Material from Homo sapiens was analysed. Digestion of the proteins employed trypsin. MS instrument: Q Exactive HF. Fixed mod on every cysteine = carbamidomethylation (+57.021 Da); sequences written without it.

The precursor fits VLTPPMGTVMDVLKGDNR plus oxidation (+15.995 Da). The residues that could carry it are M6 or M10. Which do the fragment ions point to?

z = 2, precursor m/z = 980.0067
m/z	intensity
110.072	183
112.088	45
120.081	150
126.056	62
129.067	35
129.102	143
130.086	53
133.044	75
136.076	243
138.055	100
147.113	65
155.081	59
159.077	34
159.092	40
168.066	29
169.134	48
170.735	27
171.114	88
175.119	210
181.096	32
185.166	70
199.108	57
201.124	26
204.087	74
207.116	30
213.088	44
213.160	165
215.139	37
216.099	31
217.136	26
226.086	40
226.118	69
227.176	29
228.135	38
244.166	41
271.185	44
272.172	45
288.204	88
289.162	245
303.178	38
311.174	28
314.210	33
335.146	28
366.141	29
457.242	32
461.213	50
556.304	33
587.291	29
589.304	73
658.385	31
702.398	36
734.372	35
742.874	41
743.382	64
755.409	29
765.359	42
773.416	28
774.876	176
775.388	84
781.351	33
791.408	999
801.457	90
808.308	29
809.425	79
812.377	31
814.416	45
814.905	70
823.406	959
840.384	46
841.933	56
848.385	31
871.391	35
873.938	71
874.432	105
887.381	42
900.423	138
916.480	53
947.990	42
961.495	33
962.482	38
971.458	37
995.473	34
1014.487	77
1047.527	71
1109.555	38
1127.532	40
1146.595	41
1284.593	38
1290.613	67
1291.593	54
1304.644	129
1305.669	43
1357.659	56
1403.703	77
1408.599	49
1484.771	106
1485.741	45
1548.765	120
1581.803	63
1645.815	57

M6 bears the modification, and the peptide is VLTPPM[Oxidation]GTVMDVLKGDNR. What is seen for y9 at 1047.527, y10 at 1146.595 and y12 at 1304.644 fits M6 and does not fit M10.

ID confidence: 99%
Explained peaks:
112.09	Imm-R-NH3
175.12	y1
185.17	a2
213.16	b2
289.16	y2
314.21	b3
461.21	y4
589.30	y5
702.40	y6
774.88	y14 2+
791.41	y15-CH4SO 2+
801.46	y7
814.42	y15-H2O 2+
814.91	y15-NH3 2+
823.41	y15 2+
841.93	y16-CH4SO 2+
873.94	y16 2+
874.43	y16 2+ 13C
916.48	y8
1047.53	y9
1146.60	y10
1304.64	y12
1548.77	y14
1581.80	y15-CH4SO
1645.82	y15